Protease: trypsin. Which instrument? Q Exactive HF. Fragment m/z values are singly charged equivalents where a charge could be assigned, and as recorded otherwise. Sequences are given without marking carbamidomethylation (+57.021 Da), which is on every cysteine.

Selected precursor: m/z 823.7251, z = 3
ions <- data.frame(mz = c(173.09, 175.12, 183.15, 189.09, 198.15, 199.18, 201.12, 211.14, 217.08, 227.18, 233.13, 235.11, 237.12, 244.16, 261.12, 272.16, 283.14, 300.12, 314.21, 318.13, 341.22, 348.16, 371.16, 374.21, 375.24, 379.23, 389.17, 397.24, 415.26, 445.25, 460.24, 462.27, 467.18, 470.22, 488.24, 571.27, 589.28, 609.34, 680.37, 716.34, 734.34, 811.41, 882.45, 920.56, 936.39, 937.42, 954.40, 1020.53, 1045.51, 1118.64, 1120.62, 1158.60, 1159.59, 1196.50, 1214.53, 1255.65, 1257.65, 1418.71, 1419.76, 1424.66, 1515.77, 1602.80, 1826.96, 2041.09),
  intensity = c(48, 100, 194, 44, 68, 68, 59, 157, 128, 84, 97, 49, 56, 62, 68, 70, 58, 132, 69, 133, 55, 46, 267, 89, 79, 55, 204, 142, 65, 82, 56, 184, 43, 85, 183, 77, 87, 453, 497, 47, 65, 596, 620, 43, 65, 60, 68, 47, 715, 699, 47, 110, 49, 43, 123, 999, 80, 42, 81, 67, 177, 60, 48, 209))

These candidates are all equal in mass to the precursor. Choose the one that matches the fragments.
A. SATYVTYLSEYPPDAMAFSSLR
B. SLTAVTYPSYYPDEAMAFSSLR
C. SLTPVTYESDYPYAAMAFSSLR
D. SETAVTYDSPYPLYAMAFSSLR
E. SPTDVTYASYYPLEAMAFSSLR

Candidate D, SETAVTYDSPYPLYAMAFSSLR. Matching the b and y ions to the spectrum gives 7 for A, 8 for B, 8 for C, 20 for D and 7 for E.

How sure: secure, 99%
Fragment annotation: 175.12: y1; 462.27: y4; 609.34: y5; 680.37: y6; 811.41: y7; 882.45: y8; 1045.51: y9; 1158.60: y10; 1255.65: y11; 1418.71: y12; 1515.77: y13; 1602.80: y14; 217.08: b2; 318.13: b3; 389.17: b4; 488.24: b5; 589.28: b6; 954.40: b9; 1214.53: b11; 1424.66: b13; 300.12: b3-H2O; 371.16: b4-H2O; 470.22: b5-H2O; 734.34: b7-H2O; 936.39: b9-H2O; 1196.50: b11-H2O; 189.09: a2; 460.24: a5; 173.09: int. TA; 183.15: int. PL-CO; 201.12: int. VT; 211.14: int. PL; 233.13: int. PY-CO; 235.11: int. YA; 261.12: int. PY; 272.16: int. TAV; 348.16: int. SPY; 374.21: int. YPL; 445.25: int. PLYA; 467.18: int. TYDS